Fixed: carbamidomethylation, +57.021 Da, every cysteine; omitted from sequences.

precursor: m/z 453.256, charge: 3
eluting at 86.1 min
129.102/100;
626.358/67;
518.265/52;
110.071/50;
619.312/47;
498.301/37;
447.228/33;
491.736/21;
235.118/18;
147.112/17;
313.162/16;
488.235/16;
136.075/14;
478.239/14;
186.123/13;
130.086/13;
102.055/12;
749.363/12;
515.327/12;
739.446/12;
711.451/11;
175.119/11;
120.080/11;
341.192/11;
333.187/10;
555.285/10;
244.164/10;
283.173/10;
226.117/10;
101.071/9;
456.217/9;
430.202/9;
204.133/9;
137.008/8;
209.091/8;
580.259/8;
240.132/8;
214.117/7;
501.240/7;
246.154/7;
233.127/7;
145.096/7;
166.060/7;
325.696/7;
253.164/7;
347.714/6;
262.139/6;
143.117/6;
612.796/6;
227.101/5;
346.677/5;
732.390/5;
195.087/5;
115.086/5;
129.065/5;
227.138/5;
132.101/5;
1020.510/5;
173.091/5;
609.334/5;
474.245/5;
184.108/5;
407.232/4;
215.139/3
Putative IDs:
1. LRLDQLTANSAR - very strong
Formula: C56H100N20O19
Theoretical neutral mass: 1356.7474 Da
Share of listed intensity explained: 39%
Bond coverage: 9 of 11
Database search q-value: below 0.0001
Source protein: Glial fibrillary acidic protein (GFAP, A0A1D5QDR4)
Position in protein: 125-136
Species: Macaca mulatta
Observed mass: 1356.746 Da
Order taken from the database: L1-L3
Fragment matches: {"626.358": "b5", "518.265": "y5", "619.312": "y6", "498.301": "b4", "447.228": "y4", "488.235": "y9 2+", "739.446": "b6", "711.451": "a6", "175.119": "y1", "333.187": "y3", "101.071": "imm(Q)", "430.202": "y4-NH3", "501.240": "y5-NH3", "246.154": "y2", "253.164": "b2-NH3", "732.390": "y7", "609.334": "b5-NH3"}
Likely also present: DKPHVNVGTIGHVDHGK [z=4] - y1 147.112, y2 204.133, y3 341.192, y4 456.217, b4 478.239, y5 555.285, y7 749.363, y10 1020.510

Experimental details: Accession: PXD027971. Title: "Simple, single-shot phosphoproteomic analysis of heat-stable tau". Species listed for the study: Macaca mulatta and Rattus norvegicus. Conditions of this sample: material: dorsolateral prefrontal cortex; time: 19.5 years of age; age group: aged, low tau phosphorylation; extract: heat-stable fraction, TiO2 phosphopeptide enrichment. Enzyme used for proteolysis: trypsin. Note that the instrument was Q Exactive.